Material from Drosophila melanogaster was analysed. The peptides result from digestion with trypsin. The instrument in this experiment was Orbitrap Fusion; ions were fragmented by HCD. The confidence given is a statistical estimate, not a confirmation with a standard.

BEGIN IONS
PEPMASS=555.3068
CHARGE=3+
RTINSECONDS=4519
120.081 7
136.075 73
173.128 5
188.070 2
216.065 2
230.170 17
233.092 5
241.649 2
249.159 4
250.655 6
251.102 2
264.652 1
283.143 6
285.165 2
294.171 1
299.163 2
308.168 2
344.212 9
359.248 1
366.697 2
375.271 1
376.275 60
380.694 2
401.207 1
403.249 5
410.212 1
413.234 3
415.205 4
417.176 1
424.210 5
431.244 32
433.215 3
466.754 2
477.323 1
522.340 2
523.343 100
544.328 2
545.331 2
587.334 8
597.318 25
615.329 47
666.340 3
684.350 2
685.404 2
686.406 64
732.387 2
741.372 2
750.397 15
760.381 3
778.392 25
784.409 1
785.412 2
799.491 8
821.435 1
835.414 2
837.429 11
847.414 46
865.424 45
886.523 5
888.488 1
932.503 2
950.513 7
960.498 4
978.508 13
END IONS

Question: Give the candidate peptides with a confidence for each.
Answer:
* (+229.16)-NSPSYSLYFK(+229.16) (confidence 99%)

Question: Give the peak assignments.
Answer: 120.081 is F immonium, 136.075 is Y immonium, 230.170 is whole tag, 233.092 is internal SY-H2O, 251.102 is internal SY, 344.212 is b1, 359.248 is y1-NH3, 376.275 is y1, 403.249 is a2, 413.234 is b2-H2O, 431.244 is b2, 523.343 is y2, 587.334 is a4, 597.318 is b4-H2O, 615.329 is b4, 686.406 is y3, 750.397 is a5, 760.381 is b5-H2O, 778.392 is b5, 799.491 is y4, 837.429 is a6, 847.414 is b6-H2O, 865.424 is b6, 886.523 is y5, 950.513 is a7, 960.498 is b7-H2O, 978.508 is b7

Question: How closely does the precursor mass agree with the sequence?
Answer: Since the calculated m/z is 555.3080, the error works out to -2.2 ppm.

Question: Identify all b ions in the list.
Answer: b1, b2, b4, b5, b6 and b7.

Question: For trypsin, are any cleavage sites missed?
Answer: No.

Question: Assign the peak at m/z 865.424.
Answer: The peak at m/z 865.424 is the ion b6, which here means the first 6 residues (NSPSYS), charge 1+.